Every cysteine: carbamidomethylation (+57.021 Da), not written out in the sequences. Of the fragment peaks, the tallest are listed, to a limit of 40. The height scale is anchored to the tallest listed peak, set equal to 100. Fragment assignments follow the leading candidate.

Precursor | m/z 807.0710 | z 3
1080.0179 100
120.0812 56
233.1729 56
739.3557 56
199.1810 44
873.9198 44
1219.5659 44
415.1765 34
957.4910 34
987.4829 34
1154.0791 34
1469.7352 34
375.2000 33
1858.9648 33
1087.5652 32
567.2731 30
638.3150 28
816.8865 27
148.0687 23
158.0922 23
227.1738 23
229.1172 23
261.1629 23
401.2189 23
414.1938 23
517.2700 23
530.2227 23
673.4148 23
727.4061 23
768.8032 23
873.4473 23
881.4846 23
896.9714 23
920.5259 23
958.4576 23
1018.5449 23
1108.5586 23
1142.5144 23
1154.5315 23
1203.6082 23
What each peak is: 120.0812 -> F immonium, 199.1810 -> int II-CO, 227.1738 -> int II, 229.1172 -> int DI, 261.1629 -> b2+, 375.2000 -> b3+, 567.2731 -> y4+, 638.3150 -> y5+, 739.3557 -> y6+, 816.8865 -> y13++, 873.4473 -> y14++, 987.4829 -> y16++, 1080.0179 -> y18++, 1087.5652 -> b9+, 1219.5659 -> y10+, 1469.7352 -> y12+, 1858.9648 -> y15+
ID: IFNADIIYHLFDAFTAYQEK
Posterior probability: 99%
Chemical formula: C116H163N25O32 | Calculated mass: 2418.1896 Da | Share of listed intensity explained: 51%

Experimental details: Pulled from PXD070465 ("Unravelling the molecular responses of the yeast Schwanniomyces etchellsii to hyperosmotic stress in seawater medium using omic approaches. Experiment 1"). The sample: organism: Schwanniomyces etchellsii; strain: CECT 11406; material: yeast cells. The enzyme used for digestion was trypsin. Instrument = TripleTOF 6600+.